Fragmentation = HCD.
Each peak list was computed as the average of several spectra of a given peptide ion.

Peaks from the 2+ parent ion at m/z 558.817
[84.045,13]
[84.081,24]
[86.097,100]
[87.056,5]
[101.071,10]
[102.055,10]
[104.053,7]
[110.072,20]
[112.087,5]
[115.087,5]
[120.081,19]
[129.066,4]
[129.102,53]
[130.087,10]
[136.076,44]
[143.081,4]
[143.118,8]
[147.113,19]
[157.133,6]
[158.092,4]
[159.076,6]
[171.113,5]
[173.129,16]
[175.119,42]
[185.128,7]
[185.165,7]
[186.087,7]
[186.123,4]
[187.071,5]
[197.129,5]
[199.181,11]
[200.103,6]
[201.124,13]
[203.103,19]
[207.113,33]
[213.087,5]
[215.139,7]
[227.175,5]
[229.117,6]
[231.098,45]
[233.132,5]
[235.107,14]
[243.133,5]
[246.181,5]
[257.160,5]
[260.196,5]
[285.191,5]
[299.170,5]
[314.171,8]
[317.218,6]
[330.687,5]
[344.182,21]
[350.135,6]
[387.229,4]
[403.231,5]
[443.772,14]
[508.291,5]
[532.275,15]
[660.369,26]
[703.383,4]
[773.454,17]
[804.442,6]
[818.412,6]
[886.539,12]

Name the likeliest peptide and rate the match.
* TELLKELDR: 0.99

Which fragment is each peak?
{"84.045": "imm. E-H2O", "84.081": "imm. K-NH3", "86.097": "imm. L/I", "102.055": "imm. E", "112.087": "imm. R-NH3", "158.092": "y1-NH3", "175.119": "y1", "199.181": "internal LL-CO", "201.124": "internal LD-CO", "203.103": "a2", "213.087": "b2-H2O", "215.139": "internal EL-CO", "227.175": "internal LL", "229.117": "internal LD", "231.098": "b2", "243.133": "internal EL", "330.687": "y5(2+)", "344.182": "b3", "387.229": "y6(2+)", "403.231": "y3", "443.772": "y7(2+)", "508.291": "y8(2+)", "532.275": "y4", "660.369": "y5", "773.454": "y6", "886.539": "y7"}

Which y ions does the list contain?
y1, y3, y4, y5, y6, y7 and y8.